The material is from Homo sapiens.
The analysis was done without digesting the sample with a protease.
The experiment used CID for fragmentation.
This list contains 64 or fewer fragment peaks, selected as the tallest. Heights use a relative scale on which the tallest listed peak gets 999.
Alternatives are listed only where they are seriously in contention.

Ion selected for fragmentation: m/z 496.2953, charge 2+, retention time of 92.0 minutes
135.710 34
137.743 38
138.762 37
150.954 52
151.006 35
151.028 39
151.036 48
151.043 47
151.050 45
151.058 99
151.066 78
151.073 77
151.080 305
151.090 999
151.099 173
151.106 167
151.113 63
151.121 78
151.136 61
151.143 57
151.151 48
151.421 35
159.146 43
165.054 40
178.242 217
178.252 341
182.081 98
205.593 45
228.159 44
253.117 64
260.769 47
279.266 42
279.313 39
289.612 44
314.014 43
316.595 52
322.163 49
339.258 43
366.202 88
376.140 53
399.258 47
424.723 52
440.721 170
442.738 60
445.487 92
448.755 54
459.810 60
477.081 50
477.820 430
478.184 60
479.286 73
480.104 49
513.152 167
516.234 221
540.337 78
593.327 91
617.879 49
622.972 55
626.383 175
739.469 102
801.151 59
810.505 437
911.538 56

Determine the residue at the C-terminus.
Tyrosine, i.e. Y.

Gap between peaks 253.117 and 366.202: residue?
The residue mass of leucine or isoleucine (L/I) is 113.084, which matches the gap of 113.085.

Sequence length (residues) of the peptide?
Residue count: 9.

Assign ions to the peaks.
y1 = 182.081, y2 = 253.117, y3 = 366.202, b4 = 399.258, y4 = 479.286, y5 = 593.327, b6 = 626.383, b7 = 739.469, b8 = 810.505

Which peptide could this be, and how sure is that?
LTAINLLAY, probability 99%

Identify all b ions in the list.
b4, b6, b7 and b8.

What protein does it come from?
Myeloid-associated differentiation marker (MYADM, Q96S97), residues 299 to 307.